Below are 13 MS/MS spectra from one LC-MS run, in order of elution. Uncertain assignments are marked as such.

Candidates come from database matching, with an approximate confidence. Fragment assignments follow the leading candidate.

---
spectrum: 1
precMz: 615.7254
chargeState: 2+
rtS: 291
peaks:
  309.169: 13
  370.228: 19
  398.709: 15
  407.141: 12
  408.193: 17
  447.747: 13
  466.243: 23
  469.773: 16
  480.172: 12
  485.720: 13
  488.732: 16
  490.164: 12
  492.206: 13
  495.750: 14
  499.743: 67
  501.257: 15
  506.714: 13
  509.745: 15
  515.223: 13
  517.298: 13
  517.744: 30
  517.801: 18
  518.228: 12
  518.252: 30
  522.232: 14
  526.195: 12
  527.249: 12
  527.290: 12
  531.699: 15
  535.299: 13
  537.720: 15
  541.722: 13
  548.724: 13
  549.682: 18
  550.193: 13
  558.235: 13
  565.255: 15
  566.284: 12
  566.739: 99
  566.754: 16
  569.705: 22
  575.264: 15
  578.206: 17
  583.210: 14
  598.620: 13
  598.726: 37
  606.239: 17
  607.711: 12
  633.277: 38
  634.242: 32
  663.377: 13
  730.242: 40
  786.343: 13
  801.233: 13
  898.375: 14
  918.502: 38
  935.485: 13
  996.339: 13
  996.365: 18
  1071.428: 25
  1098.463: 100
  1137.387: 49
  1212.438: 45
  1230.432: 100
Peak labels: 633.28 is y4, 535.30 is y4-98, 996.37 is y7-17, 566.74 is precursor-98^2+
Match: C[Carbamidomethyl]GYC[Carbamidomethyl]GRS[Phospho]YK
Conf.: very low
Next best: C[Carbamidomethyl]GYC[Carbamidomethyl]GRSY[Phospho]K (very low); C[Carbamidomethyl]GY[Phospho]C[Carbamidomethyl]GRSYK (very low)
Observed mass: 1229.436 Da

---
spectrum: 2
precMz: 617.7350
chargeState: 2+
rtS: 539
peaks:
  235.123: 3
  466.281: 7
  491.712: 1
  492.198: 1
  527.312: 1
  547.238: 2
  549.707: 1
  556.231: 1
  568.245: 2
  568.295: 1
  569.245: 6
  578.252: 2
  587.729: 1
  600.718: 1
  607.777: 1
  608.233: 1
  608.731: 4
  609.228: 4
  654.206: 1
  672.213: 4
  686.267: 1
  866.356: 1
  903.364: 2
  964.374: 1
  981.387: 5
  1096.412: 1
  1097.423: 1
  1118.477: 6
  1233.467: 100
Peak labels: no assignments
Match: none found
Observed mass: 1233.455 Da

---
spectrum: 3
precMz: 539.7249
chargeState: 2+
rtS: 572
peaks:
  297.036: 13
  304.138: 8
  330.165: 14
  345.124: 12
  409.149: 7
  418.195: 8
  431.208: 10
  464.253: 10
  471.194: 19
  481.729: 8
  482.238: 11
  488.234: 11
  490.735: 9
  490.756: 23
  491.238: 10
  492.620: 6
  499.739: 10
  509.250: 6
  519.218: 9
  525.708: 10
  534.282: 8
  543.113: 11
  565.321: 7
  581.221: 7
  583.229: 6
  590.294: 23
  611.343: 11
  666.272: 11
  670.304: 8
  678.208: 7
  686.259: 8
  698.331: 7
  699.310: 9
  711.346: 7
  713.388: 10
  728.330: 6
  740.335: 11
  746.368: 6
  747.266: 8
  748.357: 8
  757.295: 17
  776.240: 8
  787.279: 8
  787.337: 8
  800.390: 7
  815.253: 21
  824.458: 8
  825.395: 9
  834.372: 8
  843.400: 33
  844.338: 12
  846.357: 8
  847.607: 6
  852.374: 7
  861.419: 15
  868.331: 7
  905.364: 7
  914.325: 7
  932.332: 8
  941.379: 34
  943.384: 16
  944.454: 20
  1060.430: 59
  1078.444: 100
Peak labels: 590.29 is y5, 757.30 is y6 +S[Phospho], 941.38 is y8 +PS, 471.19 is y8^2+, 932.33 is b8, 330.17 is y6-98^2+, 843.40 is y8-98, 304.14 is b3-18, 815.25 is b7-18, 914.33 is b8-18, 490.74 is precursor-98^2+, 1078.44 is precursor, 345.12 is internal-PC[Carbamidomethyl]S, 491.24 is precursor-98^2+ isotope
Match: HPSS[Phospho]PC[Carbamidomethyl]SVK
Conf.: fairly high
Next best: HPS[Phospho]SPC[Carbamidomethyl]SVK (very low)
Intensity explained: 38%
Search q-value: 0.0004
Protein match: Bromodomain-containing protein 1 (BRD1, O95696)
Observed mass: 1077.435 Da
Residues the ladder does not order: P2-S3, P5-V8

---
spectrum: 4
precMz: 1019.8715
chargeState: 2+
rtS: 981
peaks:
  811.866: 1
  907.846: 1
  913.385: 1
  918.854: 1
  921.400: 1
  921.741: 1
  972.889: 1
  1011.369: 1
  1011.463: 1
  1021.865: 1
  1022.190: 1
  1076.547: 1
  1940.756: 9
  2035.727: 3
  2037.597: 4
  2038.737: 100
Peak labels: 1011.37 is precursor-17^2+, 2038.74 is precursor
Match: DDY[Phospho]PSRGY[Phospho]SDRDGYGR
Conf.: very low
Next best: DDY[Phospho]PSRGYSDRDGY[Phospho]GR (very low); DDY[Phospho]PSRGYS[Phospho]DRDGYGR (very low); DDY[Phospho]PS[Phospho]RGYSDRDGYGR (very low)
Observed mass: 2037.728 Da

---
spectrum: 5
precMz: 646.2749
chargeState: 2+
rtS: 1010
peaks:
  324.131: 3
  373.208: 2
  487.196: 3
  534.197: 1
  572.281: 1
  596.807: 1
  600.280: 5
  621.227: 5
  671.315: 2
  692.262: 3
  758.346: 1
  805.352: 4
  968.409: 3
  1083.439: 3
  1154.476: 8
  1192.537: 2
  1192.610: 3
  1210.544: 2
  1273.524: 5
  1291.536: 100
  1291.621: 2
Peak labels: 534.20 is y4, 621.23 is y5 +S, 692.26 is y6 +A, 805.35 is y7 +I, 968.41 is y8 +Y, 1083.44 is y9 +D, 1154.48 is y10 +A, 324.13 is b3 +HAD, 487.20 is b4 +Y, 600.28 is b5 +I, 671.32 is b6 +A, 758.35 is b7 +S, 572.28 is a5, 1291.54 is precursor
Match: HADYIASY[Phospho]GSK
Conf.: high
Next best: none found
Intensity explained: 89%
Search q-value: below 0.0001
Protein match: Geranylgeranyl transferase type-2 subunit beta (RABGGTB, P53611)
Observed mass: 1290.535 Da
Residues the ladder does not order: Y8-K11

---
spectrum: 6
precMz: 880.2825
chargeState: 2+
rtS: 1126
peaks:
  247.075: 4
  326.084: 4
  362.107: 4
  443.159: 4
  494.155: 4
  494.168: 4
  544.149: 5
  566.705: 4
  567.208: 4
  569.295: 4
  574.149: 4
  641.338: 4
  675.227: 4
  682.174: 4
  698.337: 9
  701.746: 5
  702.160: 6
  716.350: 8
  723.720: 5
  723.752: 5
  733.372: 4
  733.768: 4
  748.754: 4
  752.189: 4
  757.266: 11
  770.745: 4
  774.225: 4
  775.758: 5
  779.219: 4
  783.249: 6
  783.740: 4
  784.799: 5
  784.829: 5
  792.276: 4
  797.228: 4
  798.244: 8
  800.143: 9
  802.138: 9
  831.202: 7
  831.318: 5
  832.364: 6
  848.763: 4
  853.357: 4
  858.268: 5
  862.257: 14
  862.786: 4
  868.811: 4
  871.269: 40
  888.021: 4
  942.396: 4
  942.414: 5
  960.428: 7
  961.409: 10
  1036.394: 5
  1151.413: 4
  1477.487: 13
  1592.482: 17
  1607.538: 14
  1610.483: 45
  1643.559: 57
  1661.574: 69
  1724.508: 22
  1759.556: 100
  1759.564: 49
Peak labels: no assignments
Match: no reliable match
Observed mass: 1758.550 Da

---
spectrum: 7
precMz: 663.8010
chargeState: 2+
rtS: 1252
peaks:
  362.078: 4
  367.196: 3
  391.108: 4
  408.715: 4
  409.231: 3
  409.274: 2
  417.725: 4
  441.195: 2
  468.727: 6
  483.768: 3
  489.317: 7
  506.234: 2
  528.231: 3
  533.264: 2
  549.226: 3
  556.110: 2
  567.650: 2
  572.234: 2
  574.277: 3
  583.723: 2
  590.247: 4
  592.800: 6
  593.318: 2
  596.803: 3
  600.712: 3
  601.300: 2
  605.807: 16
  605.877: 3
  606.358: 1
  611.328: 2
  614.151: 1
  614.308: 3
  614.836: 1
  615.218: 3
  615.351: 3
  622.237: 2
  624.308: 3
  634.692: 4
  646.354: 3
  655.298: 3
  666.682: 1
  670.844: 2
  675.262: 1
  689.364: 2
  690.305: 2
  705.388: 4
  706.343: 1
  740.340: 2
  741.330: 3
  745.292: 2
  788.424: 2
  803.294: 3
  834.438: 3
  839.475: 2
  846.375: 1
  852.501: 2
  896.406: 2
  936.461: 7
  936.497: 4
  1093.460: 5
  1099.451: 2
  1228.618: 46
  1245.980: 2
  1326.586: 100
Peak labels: 489.32 is y4, 705.39 is y6 +TD, 834.44 is y7 +E, 417.73 is y7^2+, 1093.46 is b9, 408.72 is y7-18^2+, 362.08 is b3-18, 896.41 is b8-98, 655.30 is precursor-17^2+
Match: [Gln->pyro-Glu]-QTS[Phospho]IETDRVSK
Conf.: low
Next best: [Gln->pyro-Glu]-QT[Phospho]SIETDRVSK (very low)
Protein match: Rab5 GDP/GTP exchange factor (RABGEF1, Q9UJ41)
Observed mass: 1325.587 Da

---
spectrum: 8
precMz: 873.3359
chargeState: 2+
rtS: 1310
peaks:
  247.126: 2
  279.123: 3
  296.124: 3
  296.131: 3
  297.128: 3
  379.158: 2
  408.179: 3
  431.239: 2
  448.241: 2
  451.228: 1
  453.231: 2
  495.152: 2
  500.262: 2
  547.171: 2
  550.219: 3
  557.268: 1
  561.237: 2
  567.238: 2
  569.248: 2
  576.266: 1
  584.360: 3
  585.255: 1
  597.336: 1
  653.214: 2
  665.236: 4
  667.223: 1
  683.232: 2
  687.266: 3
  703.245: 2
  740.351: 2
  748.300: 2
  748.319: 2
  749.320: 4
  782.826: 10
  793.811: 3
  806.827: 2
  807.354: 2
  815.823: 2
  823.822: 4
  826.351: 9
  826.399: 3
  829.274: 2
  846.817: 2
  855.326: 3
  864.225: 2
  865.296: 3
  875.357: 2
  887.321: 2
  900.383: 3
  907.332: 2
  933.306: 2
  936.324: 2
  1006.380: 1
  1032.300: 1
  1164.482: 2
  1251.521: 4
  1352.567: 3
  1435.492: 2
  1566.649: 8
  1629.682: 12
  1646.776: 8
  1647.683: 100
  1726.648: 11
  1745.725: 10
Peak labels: 448.24 is y4, 740.35 is y6 +YE, 900.38 is y7 +C[Carbamidomethyl], 1164.48 is y9 +TY, 1251.52 is y10 +S, 1352.57 is y11 +T, 782.83 is y13^2+ +PD, 495.15 is b4, 683.23 is b6 +ST, 296.12 is b3-98, 585.26 is b6-98, 748.32 is b7-98
Match: T[Phospho]PDTSTYC[Carbamidomethyl]YETAEK
Conf.: fairly high
Next best: none found
Intensity explained: 12%
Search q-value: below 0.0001
Protein match: Microtubule-associated protein 1B (MAP1B, P46821)
Observed mass: 1744.657 Da
Residues the ladder does not order: P2-D3, Y9-E10, T11-K14

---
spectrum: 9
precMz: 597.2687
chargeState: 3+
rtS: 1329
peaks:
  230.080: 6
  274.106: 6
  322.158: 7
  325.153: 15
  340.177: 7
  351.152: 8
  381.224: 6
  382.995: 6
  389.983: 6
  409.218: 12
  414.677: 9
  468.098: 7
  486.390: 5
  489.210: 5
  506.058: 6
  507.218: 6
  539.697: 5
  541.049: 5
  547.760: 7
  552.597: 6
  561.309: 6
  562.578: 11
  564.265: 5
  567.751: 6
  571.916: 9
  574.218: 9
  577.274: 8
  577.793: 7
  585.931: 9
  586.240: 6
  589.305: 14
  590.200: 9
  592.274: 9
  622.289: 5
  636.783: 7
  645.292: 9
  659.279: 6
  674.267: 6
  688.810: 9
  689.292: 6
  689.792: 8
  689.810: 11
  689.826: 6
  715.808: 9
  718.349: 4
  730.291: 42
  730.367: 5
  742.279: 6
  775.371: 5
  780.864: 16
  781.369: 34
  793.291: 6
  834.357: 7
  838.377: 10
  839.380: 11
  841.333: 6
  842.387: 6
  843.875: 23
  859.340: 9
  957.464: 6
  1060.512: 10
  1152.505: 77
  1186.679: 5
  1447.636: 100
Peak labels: 586.24 is y4, 730.29 is y6 +GS, 859.34 is y7 +E, 1152.51 is y10 +PPV, 645.29 is y11^2+ +H, 688.81 is y12^2+ +S, 1447.64 is y13 +A, 780.86 is y14^2+ +I, 838.38 is y15^2+ +D, 230.08 is b2 +ND, 1060.51 is b10, 841.33 is y7-18, 567.75 is y10-18^2+, 636.78 is y11-17^2+, 715.81 is y13-17^2+, 325.15 is b3-18, 274.11 is internal-EGS, 409.22 is internal-IASH
Match: NDIASHPPVEGSY[Phospho]APR
Conf.: high
Next best: none found
Intensity explained: 49%
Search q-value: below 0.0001
Protein match: Staphylococcal nuclease domain-containing protein 1 (SND1, Q7KZF4)
Observed mass: 1788.784 Da
Residues the ladder does not order: P7-V9, G11-S12, Y13-R16

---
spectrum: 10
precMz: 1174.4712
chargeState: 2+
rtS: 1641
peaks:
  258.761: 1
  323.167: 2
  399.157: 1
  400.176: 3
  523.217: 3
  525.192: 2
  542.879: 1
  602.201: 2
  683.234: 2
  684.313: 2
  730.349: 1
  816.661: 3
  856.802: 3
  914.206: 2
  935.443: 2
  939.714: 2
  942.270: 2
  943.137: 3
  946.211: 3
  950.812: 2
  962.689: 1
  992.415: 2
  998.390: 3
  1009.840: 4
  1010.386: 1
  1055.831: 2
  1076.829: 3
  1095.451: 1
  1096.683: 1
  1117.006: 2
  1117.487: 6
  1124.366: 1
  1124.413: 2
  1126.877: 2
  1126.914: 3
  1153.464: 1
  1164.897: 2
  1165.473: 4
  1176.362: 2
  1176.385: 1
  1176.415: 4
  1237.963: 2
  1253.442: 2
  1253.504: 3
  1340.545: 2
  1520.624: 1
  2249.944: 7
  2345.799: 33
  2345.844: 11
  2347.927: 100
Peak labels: 730.35 is y6, 998.39 is y8 +TS[Phospho], 1340.55 is y12, 683.23 is b6, 1095.45 is b10, 1253.50 is b12 +GT, 1520.62 is b15-98, 1165.47 is precursor-18^2+
Match: S[Phospho]LSNSNPDISGTPTS[Phospho]PDDEVR
Conf.: low
Next best: SLS[Phospho]NSNPDISGTPTS[Phospho]PDDEVR (very low); SLSNS[Phospho]NPDISGTPTS[Phospho]PDDEVR (very low); S[Phospho]LSNSNPDISGTPT[Phospho]SPDDEVR (very low)
Protein match: Dedicator of cytokinesis protein 7 (DOCK7, Q96N67)
Observed mass: 2346.928 Da

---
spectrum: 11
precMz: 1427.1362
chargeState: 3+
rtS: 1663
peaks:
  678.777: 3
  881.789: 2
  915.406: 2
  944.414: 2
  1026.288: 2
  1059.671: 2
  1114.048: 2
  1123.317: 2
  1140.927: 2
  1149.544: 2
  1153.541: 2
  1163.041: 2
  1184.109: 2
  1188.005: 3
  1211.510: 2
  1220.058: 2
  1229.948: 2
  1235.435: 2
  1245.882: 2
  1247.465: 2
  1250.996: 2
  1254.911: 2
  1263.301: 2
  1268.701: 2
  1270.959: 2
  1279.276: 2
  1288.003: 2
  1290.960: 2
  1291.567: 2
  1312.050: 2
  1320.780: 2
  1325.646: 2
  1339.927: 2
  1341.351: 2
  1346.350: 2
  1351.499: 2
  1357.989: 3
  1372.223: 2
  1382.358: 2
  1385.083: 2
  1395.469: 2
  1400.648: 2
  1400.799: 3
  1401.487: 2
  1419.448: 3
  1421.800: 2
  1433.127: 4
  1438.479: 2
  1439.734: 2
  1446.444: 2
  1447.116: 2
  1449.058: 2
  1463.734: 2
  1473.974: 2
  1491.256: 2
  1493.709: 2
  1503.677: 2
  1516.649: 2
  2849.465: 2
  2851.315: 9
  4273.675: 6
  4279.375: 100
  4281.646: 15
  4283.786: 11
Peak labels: no assignments
Match: no peptide assigned
Observed mass: 4278.387 Da

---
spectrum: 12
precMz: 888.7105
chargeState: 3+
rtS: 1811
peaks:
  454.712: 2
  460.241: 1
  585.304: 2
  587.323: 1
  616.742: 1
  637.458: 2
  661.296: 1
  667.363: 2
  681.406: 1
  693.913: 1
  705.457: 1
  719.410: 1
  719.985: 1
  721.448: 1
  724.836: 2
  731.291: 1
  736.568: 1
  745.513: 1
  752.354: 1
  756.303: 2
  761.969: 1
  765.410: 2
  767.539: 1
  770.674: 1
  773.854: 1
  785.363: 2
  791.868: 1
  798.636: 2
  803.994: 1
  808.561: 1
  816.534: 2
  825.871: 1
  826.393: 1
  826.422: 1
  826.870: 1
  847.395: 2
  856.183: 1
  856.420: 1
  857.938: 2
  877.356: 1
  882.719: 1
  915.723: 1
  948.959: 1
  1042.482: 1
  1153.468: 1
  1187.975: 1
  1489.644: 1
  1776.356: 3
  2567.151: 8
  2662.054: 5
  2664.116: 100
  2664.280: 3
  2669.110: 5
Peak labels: no assignments
Match: no confident match
Observed mass: 2663.110 Da

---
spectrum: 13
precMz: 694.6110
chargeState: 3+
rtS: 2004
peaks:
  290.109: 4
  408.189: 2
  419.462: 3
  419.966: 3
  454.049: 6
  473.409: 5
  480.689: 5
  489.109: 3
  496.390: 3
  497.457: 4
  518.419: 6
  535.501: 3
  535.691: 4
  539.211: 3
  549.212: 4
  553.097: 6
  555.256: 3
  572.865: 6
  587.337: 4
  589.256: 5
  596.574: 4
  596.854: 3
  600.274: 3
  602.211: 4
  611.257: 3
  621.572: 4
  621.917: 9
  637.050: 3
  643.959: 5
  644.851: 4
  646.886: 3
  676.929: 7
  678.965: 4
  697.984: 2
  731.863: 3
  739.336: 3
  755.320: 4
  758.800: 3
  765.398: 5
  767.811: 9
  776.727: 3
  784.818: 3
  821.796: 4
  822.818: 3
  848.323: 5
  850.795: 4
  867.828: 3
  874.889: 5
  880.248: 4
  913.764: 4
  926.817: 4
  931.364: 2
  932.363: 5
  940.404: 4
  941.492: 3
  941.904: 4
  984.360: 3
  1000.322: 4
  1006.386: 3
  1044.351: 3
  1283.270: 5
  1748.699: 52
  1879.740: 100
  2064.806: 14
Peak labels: 555.26 is y4, 765.40 is y6 +PI, 1748.70 is y14, 1879.74 is y15 +M, 549.21 is b5, 758.80 is y12-17^2+, 822.82 is y13-17^2+, 931.36 is y15-18^2+
Match: AMMSQSGHEY[Phospho]DPINYMK
Conf.: fairly high
Next best: none found
Intensity explained: 42%
Protein match: E3 ubiquitin-protein ligase RBBP6 (RBBP6, Q7Z6E9)
Observed mass: 2080.811 Da
Residues the ladder does not order: A1-M2, S4-Q5, S6-D11, P12-I13, N14-K17

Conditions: Organism of origin: Homo sapiens. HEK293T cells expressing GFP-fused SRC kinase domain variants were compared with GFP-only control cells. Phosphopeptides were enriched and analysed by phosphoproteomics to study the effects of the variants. The sample: strain: HEK293T; material: cell lysate; extract: TiO2 phosphopeptide enrichment. Digest: trypsin.